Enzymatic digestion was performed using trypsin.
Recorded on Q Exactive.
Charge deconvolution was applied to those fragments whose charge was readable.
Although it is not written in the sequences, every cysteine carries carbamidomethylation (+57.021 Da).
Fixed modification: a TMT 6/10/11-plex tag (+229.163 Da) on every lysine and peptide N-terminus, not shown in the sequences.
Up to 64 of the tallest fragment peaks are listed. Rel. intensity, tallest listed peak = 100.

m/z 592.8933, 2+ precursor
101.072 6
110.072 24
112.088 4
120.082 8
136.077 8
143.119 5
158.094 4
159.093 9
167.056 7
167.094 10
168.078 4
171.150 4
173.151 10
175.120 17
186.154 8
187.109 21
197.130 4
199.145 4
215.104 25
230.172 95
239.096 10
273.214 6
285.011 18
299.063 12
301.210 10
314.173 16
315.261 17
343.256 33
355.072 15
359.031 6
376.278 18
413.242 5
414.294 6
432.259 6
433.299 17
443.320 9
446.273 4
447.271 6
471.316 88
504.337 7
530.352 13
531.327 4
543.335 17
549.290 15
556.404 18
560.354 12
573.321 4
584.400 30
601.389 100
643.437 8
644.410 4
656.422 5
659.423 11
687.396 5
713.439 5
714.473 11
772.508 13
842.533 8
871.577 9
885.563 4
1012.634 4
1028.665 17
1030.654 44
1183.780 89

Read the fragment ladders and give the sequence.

The neutral mass calculated from the precursor m/z 592.8933 and charge 2+ is 1183.772 Da.

y ladder, starting at 19.018 for water plus a proton, read from the C-terminus:
y1 376.278: +357.260 = K(+229.16)
y2 433.299: +57.021 = G
y3 504.337: +71.038 = A
y4 601.389: +97.052 = P
y5 714.473: +113.084 = L/I
y6 842.533: +128.060 = Q
Last y ion to whole peptide (MH+): 342.25 = L/I with the terminal +229.16

We read the b series from the N-terminus, starting from a proton (1.007):
b1 343.256: +342.249 = L/I with the terminal +229.16
b2 471.316: +128.060 = Q
b3 584.400: +113.084 = L/I

Peptide: LQIPAGK | calculated mass: 1183.769 Da. The masses do not tell L from I, so that choice is not read from the ladders.

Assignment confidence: confident, 99%
Explained peaks:
ion	m/z
imm Q	101.072
intact tag	230.172
a1	315.261
b1	343.256
y1	376.278
y2	433.299
a2	443.320
b2	471.316
y3	504.337
a3	556.404
b3	584.400
y4	601.389
y5	714.473
y6	842.533